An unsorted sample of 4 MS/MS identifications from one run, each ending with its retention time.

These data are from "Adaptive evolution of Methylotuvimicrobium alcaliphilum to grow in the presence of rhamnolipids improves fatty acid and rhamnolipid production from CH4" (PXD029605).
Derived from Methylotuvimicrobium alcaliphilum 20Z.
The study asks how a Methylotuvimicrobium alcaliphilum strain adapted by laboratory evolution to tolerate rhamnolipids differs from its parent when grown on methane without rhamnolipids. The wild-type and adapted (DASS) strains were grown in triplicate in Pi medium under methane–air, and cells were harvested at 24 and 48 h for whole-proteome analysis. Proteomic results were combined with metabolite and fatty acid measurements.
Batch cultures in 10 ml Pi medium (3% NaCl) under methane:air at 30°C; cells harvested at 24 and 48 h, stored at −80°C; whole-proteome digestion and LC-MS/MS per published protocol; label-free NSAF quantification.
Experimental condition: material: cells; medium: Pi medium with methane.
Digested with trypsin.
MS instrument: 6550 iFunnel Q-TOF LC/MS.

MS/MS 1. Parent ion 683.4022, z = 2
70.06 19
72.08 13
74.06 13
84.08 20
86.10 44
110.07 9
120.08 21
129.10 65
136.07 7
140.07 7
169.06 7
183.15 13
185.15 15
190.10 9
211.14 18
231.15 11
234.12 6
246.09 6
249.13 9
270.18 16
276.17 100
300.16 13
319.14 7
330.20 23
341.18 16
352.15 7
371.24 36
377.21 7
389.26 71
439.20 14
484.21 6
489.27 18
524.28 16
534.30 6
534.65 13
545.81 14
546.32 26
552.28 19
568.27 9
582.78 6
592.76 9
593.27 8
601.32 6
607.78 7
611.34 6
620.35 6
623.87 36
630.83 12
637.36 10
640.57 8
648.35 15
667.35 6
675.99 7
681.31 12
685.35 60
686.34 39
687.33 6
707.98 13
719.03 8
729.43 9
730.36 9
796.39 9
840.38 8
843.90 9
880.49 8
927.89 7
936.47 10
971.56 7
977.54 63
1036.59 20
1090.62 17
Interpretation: FKLPSGVIGHPIT [fairly high, 90%]
Identified fragments:
276.17	b2
389.26	b3
977.54	y10
86.10	immonium L/I
371.24	b3-H2O
623.87	b12²⁺
330.20	y3
120.08	immonium F
84.08	immonium K-NH3
1036.59	b10
70.06	immonium P
489.27	y10²⁺
211.14	int(LP)
1090.62	y11
524.28	y5
270.18	int(GVI)
341.18	int(PSGV)
545.81	y11²⁺
74.06	immonium T
183.15	int(LP-CO)
72.08	immonium V
637.36	y6
729.43	b7
110.07	immonium H
880.49	y9
RT (min): 38.3

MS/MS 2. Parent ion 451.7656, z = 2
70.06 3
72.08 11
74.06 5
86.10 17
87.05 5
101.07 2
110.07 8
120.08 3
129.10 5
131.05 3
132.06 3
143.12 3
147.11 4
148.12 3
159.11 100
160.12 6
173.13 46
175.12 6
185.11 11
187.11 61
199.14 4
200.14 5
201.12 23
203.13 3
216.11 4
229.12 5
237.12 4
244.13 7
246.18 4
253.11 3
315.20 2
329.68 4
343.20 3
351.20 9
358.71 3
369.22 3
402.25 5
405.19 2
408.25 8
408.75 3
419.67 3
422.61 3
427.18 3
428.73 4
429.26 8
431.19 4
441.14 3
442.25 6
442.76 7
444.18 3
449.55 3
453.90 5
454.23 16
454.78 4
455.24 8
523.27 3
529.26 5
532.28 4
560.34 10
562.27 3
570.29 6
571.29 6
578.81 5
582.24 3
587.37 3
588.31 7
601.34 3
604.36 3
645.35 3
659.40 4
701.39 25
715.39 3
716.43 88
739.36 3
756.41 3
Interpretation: SVGVSNLVK [fairly high, 95%]
Identified fragments:
159.11	a2
716.43	y7
187.11	b2
86.10	immonium L/I
72.08	immonium V
560.34	y5
408.25	y8²⁺
442.76	precursor-H2O²⁺
244.13	b3
160.12	a2 M+1
129.10	y1-H2O
87.05	immonium N
246.18	y2
147.11	y1
659.40	y6
343.20	b4
358.71	y7²⁺
756.41	b8
315.20	a4
RT (min): 13.7

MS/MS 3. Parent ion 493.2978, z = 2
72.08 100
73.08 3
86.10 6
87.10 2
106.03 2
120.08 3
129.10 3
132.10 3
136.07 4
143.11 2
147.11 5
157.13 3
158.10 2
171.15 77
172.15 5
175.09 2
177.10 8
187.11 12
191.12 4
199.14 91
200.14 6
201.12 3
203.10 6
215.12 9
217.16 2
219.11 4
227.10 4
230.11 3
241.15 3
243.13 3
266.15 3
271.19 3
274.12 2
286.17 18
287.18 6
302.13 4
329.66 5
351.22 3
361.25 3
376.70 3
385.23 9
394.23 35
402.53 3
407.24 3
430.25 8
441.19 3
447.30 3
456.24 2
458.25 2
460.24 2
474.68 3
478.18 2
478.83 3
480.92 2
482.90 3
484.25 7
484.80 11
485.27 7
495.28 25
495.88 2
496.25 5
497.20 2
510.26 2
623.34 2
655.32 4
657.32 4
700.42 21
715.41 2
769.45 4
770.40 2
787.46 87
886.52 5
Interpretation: VVSPEITLK [fairly high, 95%]
Identified fragments:
72.08	immonium V
199.14	b2
787.46	y7
171.15	a2
394.23	y7²⁺
700.42	y6
187.11	int(VS)
385.23	y7-H2O²⁺
86.10	immonium L/I
172.15	a2 M+1
886.52	y8
769.45	y7-H2O
227.10	int(PE)
129.10	y1-H2O
243.13	int(EI)
361.25	y3
RT (min): 20.2

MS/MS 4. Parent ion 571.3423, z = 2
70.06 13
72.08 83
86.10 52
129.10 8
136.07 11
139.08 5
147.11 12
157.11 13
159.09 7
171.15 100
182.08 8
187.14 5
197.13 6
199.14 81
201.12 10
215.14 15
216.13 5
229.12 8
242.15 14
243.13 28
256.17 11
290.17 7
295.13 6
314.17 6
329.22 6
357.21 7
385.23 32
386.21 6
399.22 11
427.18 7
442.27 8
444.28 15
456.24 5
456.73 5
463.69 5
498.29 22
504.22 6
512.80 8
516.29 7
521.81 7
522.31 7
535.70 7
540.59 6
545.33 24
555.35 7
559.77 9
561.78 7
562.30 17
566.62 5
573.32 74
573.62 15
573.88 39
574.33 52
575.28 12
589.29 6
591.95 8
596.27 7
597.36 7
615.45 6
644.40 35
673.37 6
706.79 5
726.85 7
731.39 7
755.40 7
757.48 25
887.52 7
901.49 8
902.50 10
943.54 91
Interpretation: VVGEIVTPSIK [high, 99%]
Identified fragments:
171.15	a2
943.54	y9
72.08	immonium V
199.14	b2
86.10	immonium L/I
644.40	y6
243.13	int(EI)
757.48	y7
545.33	y5
498.29	b5
215.14	int(EI-CO)
444.28	y4
70.06	immonium P
147.11	y1
399.22	int(VGEI)
256.17	b3
201.12	int(VT)
129.10	y1-H2O
522.31	y10²⁺ M+1
597.36	b6
521.81	y10²⁺
RT (min): 24.5